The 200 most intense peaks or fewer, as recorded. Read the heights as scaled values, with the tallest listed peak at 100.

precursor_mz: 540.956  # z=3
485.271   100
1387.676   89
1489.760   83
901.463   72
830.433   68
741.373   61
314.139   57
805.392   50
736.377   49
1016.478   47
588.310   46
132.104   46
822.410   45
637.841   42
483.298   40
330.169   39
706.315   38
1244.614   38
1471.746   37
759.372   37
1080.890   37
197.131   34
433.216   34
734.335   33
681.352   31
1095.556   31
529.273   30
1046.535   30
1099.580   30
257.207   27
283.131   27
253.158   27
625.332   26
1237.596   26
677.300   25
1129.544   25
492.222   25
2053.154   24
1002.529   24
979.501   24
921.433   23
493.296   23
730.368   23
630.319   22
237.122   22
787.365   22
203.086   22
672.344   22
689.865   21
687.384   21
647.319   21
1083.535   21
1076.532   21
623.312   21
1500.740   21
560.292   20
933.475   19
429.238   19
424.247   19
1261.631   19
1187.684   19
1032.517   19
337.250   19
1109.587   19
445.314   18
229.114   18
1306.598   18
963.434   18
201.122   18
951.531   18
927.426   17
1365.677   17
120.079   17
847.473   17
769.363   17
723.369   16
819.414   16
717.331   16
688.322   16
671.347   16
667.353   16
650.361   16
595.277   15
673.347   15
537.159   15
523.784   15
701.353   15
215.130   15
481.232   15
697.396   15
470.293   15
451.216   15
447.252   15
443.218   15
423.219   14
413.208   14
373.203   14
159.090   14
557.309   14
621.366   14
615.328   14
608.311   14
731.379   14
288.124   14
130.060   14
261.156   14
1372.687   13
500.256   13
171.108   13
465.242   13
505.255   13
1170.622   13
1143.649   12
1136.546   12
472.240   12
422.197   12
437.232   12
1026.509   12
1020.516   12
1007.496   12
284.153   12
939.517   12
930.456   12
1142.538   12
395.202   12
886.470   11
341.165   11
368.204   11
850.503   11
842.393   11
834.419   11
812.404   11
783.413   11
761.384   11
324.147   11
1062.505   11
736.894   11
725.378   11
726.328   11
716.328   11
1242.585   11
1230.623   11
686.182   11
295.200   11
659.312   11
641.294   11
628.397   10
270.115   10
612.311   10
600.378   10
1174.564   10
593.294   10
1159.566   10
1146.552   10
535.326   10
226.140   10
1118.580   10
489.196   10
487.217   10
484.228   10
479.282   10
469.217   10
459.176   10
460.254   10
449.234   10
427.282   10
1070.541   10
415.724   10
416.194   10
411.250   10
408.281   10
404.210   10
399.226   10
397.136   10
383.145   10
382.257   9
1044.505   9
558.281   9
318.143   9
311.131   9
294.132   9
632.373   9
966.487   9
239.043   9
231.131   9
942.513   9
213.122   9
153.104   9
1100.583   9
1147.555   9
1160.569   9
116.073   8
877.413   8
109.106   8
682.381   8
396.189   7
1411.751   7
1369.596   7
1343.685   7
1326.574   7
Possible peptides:
1. VPTDFSSAKIEVSQL (0.98)
Modified residues: none | Share of listed intensity explained: 20% | Bonds covered: 11 of 14 | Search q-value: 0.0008 | From protein: Leukocyte surface antigen CD47 (CD47, Q08722) | Taxon: Homo sapiens | Precursor neutral mass: 1619.846 Da | Stretches of unproven order: V1-P2, T3-D4, F5-S6
Peak annotations: 1489.760 b14 | 314.139 int(PTD) | 805.392 b8 | 736.377 b14-H2O++ | 588.310 b11++ | 132.104 y1 | 637.841 b12++ | 330.169 y3-NH3 | 1471.746 b14-H2O | 197.131 b2 | 734.335 b7 | 681.352 b13++ | 1046.535 b10 | 787.365 b8-H2O | 672.344 b13-H2O++ | 647.319 b6 | 933.475 b9 | 429.238 y4-NH3 | 120.079 imm F | 523.784 b10++ | 413.208 b4 | 395.202 b4-H2O | 716.328 b7-H2O | 558.281 y5-NH3 | 1343.685 b13-H2O

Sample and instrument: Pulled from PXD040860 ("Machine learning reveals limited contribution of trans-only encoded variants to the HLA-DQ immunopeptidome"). Derived from Homo sapiens. Sample details: run type: fraction series; strain: IHW09043; material: HLA-homozygous B lymphoblastoid cells; medium: RPMI with 15% fetal bovine serum and sodium pyruvate; extract: HLA-DQ-bound peptides (SPVL3 antibody affinity eluate); fraction: RP-HPLC fraction 22. Protease treatment was omitted before the peptides were measured. Mass spectrometer used: TripleTOF 5600.